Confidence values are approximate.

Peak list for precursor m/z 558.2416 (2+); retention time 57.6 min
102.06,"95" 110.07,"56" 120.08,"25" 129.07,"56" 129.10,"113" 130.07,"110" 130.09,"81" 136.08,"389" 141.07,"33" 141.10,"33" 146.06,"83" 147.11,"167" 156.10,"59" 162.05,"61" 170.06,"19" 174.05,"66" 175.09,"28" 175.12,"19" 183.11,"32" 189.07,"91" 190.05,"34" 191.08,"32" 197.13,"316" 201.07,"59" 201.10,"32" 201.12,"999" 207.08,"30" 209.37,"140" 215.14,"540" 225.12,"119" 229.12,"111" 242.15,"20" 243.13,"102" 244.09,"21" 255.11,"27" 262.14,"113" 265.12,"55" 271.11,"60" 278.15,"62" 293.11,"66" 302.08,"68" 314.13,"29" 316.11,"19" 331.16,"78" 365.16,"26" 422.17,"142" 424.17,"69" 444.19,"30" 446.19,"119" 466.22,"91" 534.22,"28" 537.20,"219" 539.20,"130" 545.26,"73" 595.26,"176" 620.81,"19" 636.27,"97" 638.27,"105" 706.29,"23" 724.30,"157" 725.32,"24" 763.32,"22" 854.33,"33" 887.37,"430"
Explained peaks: y1 = 147.11, y2 = 278.15, y4 = 466.22, y5 = 595.26, y6 = 724.30, y7 = 887.37, y7^2 = 444.19, b2 = 229.12, y1-H2O = 129.10, y1-NH3 = 130.09, y6-H2O = 706.29, a2 = 201.12, int YE-CO = 265.12, int YE = 293.11, int EEG = 316.11, immonium E = 102.06, immonium Y = 136.08
Top hit: DIYEEGMMK (confidence 0.99)
Modified residues: none | Formula: C47H74N10O17S2 | Theoretical neutral mass: 1114.4675 Da | Matched intensity: 45% | Cleavages seen: 6 of 8 | Precursor neutral mass: 1114.469 Da | Order taken from the database: D1-I2, G6-M7

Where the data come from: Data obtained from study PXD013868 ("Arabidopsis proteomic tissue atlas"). Organism of origin: Arabidopsis thaliana. The sample: strain: Columbia-0; genotype: wild type. Proteins were digested with trypsin. Spectra from Q Exactive HF, fragmentation method HCD.